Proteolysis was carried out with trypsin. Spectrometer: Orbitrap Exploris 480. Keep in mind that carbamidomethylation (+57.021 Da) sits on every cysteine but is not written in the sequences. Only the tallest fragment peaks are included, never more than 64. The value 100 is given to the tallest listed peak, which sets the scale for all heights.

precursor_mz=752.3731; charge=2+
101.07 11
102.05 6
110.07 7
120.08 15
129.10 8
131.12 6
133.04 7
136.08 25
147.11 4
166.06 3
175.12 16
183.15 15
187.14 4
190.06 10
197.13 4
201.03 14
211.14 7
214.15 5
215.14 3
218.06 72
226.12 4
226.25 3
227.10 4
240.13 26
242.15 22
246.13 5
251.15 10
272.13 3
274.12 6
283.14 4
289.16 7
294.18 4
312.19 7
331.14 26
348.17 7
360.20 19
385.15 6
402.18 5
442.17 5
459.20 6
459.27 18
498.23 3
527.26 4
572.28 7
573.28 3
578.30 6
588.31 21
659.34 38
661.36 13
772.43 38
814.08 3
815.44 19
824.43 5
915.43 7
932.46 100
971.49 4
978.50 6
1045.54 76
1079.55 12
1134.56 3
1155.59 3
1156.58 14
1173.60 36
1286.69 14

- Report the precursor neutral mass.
  The value is 1502.732 Da, the product of (m/z − 1.00728) and 2.

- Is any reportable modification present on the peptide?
  No modification to report.

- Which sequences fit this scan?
  GCLQLCLAEVANR (prob. 0.99)

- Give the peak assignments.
  immonium Q (101.07), immonium E (102.05), immonium C(cam) (133.04), y1 (175.12), a2 (190.06), int LQ-CO (214.15), b2 (218.06), int LQ (242.15), int CL-CO (246.13), y2-NH3 (272.13), int CL (274.12), y2 (289.16), b3 (331.14), y3 (360.20), int CLQ (402.18), b4-NH3 (442.17), b4 (459.20), y4 (459.27), b5 (572.28), y10-H2O²⁺ (578.30), y5 (588.31), y6 (659.34), y7 (772.43), y8-NH3 (915.43), y8 (932.46), y9 (1045.54), y10-H2O (1155.59), y10-NH3 (1156.58), y10 (1173.60), y11 (1286.69)

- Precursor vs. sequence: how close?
  A theoretical m/z of 752.3740 puts the error at -1.1 ppm.

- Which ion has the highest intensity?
  m/z 932.46 is due to y8, that is, the last 8 residues (CLAEVANR), charge 1+.

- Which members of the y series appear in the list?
  y1, y2, y3, y4, y5, y6, y7, y8, y9, y10 and y11.

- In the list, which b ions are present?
  b2, b3, b4 and b5.